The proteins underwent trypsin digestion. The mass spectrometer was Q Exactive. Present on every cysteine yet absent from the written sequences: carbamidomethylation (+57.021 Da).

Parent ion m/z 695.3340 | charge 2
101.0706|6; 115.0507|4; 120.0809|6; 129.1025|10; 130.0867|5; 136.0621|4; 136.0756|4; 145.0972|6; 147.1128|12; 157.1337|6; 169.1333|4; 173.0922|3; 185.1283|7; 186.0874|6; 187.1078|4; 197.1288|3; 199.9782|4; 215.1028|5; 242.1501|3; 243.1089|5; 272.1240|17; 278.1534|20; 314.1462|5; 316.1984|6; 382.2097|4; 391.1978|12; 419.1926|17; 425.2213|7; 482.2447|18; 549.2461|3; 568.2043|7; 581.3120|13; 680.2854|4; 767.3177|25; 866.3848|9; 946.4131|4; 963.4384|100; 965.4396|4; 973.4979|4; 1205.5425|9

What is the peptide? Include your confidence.
1. LAGGQPVSMENMR (confidence 0.99)

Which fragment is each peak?
imm(Q) at 101.07, internal GG at 115.05, a2 at 157.13, internal PV-CO at 169.13, b2 at 185.13, internal GQ at 186.09, internal VS at 187.11, internal PV at 197.13, b3 at 242.15, internal GGQ at 243.11, internal AGGQ at 314.15, internal GQPV at 382.21, y4 at 549.25, y5 at 680.29, y6 at 767.32, y7 at 866.38, y8-NH3 at 946.41, y8 at 963.44, y11 at 1205.54

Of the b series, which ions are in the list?
b2 and b3.

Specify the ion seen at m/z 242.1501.
At m/z 242.1501 the ion is b3, which denotes the first 3 residues (LAG), charge 1+.